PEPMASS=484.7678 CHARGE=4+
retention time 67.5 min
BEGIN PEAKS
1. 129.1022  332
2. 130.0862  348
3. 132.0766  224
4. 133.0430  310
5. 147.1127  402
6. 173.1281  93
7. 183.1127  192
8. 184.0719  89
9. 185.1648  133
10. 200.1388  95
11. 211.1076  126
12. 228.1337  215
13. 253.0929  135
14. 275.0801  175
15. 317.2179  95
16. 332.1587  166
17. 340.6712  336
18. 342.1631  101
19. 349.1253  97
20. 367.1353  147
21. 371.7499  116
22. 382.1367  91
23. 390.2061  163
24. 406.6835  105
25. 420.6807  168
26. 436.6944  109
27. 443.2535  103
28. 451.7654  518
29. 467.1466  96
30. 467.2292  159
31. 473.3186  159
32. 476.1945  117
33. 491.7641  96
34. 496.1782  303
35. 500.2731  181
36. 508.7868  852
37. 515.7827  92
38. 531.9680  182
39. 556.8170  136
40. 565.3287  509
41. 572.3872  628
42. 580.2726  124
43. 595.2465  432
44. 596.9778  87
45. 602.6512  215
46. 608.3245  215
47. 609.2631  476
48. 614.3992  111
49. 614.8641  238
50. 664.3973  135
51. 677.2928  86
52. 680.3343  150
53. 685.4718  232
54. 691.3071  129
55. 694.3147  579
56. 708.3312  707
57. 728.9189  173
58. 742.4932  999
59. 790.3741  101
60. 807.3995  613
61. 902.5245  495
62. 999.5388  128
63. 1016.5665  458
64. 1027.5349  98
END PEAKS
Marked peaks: 147.1127: y1 +K, 317.2179: y3 +GL, 473.3186: y4 +R, 572.3872: y5 +V, 685.4718: y6 +I, 742.4932: y7 +G, 371.7499: y7^2+, 902.5245: y8 +C[+57.0215], 451.7654: y8^2+, 1016.5665: y9 +N, 508.7868: y9^2+, 565.3287: y10^2+ +I, 614.8641: y11^2+ +V, 664.3973: y12^2+ +V, 728.9189: y13^2+ +E, 531.9680: y14^3+ +H, 608.3245: y16^3+ +ND, 228.1337: b2 +LN, 609.2631: b5 +DHE, 708.3312: b6 +V, 807.3995: b7 +V, 129.1022: y1-H2O, 130.0862: y1-NH3, 443.2535: y8-NH3^2+, 999.5388: y9-NH3, 500.2731: y9-NH3^2+, 556.8170: y10-NH3^2+, 211.1076: b2-NH3, 691.3071: b6-NH3, 790.3741: b7-NH3, 200.1388: a2, 680.3343: a6, 253.0929: internal DH, 275.0801: internal NC[+57.0215], 367.1353: internal NDH, 382.1367: internal DHE, 496.1782: internal NDHE, 133.0430: immonium C(cam)
Proposed peptide: LNDHEVVINC[+57.0215]GIVRGLK
Conf.: 99%
PTMs: carbamidomethylation on C10 | Theoretical neutral mass: 1935.0360 Da | Protein: Protein enabled (LOC113505047, A0A7E5WRE6) | Taxon: Trichoplusia ni | Observed mass: 1935.042 Da | Order not shown by the fragments: G15-L16

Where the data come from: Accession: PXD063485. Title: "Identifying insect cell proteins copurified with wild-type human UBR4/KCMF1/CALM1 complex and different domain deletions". Sample origin: Trichoplusia ni. Recorded for this sample: strain: High Five cells; material: purified recombinant human UBR4/KCMF1/CALM1 complex with copurified insect proteins; extract: HisTrap affinity and size-exclusion purification. The proteins underwent trypsin digestion. Acquisition details: instrument Orbitrap Exploris 480, fragmentation HCD.